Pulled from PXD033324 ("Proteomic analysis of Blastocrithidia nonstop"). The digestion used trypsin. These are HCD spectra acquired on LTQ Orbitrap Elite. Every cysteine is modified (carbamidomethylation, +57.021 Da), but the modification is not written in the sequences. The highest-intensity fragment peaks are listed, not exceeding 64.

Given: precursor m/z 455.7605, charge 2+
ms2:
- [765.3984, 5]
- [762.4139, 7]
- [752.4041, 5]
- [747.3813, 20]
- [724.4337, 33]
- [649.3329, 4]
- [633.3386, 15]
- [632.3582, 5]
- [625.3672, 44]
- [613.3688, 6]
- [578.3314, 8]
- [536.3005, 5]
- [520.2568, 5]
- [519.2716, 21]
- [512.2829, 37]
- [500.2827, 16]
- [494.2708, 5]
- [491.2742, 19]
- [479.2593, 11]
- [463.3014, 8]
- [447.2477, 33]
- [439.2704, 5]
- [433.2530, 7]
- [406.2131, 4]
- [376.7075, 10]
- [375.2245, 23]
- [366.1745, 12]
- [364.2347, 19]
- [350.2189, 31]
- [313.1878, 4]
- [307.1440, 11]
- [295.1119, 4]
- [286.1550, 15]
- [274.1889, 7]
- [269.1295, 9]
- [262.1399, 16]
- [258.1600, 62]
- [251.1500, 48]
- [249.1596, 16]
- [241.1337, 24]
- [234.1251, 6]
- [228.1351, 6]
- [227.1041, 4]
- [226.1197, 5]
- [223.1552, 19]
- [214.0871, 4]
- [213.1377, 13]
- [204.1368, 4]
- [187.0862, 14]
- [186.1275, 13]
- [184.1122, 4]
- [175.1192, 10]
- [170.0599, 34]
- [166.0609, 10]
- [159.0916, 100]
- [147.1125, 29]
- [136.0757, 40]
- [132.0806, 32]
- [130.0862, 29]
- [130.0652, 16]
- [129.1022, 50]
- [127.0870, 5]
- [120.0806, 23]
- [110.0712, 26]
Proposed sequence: WVIHIDK (confidence 99%)
Modified residues: none; Elemental formula: C44H67N11O10; Calculated mass: 909.5072 Da; Precursor error: -0.9 ppm; Explained intensity: 58%; Cleavages seen: 6 of 6; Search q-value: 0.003
Annotation: {"imm(H)": 110.0712, "y1-H2O": 129.1022, "y1-NH3": 130.0862, "y1": 147.1125, "imm(W)": 159.0916, "internal-IH-CO": 223.1552, "internal-IH": 251.1500, "a2": 258.1600, "y2": 262.1399, "b2": 286.1550, "y5++": 313.1878, "internal-VIH": 350.2189, "internal-IHI": 364.2347, "internal-HID": 366.1745, "y3": 375.2245, "precursor-NH3++": 447.2477, "internal-VIHI": 463.3014, "internal-IHID": 479.2593, "y4-H2O": 494.2708, "y4": 512.2829, "b4": 536.3005, "y5": 625.3672, "y6": 724.4337}